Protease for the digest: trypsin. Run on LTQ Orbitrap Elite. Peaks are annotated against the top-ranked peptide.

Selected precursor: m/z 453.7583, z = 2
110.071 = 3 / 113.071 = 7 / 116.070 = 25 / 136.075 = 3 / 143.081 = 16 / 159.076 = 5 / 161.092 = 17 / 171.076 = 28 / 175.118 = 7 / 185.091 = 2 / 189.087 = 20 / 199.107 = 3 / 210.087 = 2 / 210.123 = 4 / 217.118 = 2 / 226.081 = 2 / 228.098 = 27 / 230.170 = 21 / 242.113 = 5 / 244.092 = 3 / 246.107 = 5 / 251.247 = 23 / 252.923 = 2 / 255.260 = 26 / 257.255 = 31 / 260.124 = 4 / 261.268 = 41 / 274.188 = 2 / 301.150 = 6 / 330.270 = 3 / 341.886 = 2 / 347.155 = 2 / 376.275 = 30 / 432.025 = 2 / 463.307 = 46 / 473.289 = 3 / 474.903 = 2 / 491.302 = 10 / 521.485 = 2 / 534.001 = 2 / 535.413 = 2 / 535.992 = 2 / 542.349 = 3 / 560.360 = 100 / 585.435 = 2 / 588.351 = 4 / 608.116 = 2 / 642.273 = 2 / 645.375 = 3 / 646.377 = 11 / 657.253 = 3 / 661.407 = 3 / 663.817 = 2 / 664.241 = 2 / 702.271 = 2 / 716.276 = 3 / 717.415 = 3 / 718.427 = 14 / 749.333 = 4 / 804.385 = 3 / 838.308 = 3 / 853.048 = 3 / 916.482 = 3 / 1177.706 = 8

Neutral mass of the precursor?
The calculation (m/z − 1.00728) × 2 returns 905.502 Da.

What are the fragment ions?
159.076 = int TG; 161.092 = a2; 171.076 = b2-H2O; 185.091 = int PS; 189.087 = b2; 199.107 = int TP; 228.098 = b3-H2O; 230.170 = intact tag; 242.113 = int TGT-H2O; 246.107 = b3; 260.124 = int TGT; 347.155 = b4; 376.275 = y1; 463.307 = y2; 542.349 = y3-H2O; 560.360 = y3; 661.407 = y4; 718.427 = y5

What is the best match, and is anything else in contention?
  STGTPSK(tmt) [secure, 98%]

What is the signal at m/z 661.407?
Peak at m/z 661.407, assigned y4: the last 4 residues (TPSK), charge 1+.

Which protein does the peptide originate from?
Endonuclease/exonuclease/phosphatase domain-containing protein (MGAL_10B017030, A0A8B6C964), residues 123 to 129; number of other genes with the same peptide: 2.

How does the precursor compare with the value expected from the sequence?
With a calculated m/z of 453.7583, the error comes to -0.1 ppm.

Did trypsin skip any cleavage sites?
None were missed.